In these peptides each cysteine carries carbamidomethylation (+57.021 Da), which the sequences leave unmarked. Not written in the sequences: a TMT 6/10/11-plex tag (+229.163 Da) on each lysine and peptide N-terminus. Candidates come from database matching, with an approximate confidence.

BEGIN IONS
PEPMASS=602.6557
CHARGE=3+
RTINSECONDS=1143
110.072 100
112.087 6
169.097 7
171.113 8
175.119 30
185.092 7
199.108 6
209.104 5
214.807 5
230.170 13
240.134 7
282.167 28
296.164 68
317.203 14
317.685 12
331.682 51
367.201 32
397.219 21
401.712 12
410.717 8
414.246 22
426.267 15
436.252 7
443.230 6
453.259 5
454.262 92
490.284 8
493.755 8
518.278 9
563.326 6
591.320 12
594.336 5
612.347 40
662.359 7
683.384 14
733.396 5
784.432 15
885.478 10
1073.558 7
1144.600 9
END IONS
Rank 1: SHHAASTTTAPTPAAR (secure, 99%)
PTMs: only the fixed ones
Matched intensity: 88%
Bond coverage: 12 of 15
Protein's organism: Mus musculus
Neutral mass: 1804.945 Da
Order not fixed by the main ion series: P11-T12, P13-A15
Matched peaks:
110.072 imm. H
112.087 imm. R-NH3
169.097 int(AP)
171.113 int(PT-CO)
175.119 y1
199.108 int(PT)
209.104 int(HA)
230.170 tag ion
240.134 int(PAA)
296.164 b3++
317.203 b1
331.682 b4++
367.201 b5++
397.219 y4-NH3
401.712 b6-H2O++
410.717 b6++
414.246 y4
426.267 a2
436.252 b2-H2O
454.262 b2
563.326 a3
591.320 b3
594.336 y6-H2O
612.347 y6
662.359 b4
683.384 y7
733.396 b5
784.432 y8
885.478 y9
1073.558 y11
1144.600 y12

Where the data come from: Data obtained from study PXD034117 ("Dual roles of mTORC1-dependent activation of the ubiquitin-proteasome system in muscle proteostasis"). Organism: Mus musculus. Sample conditions: material: skeletal muscle. The protein sample was treated with trypsin for digestion. The instrument in this experiment was Q Exactive HF.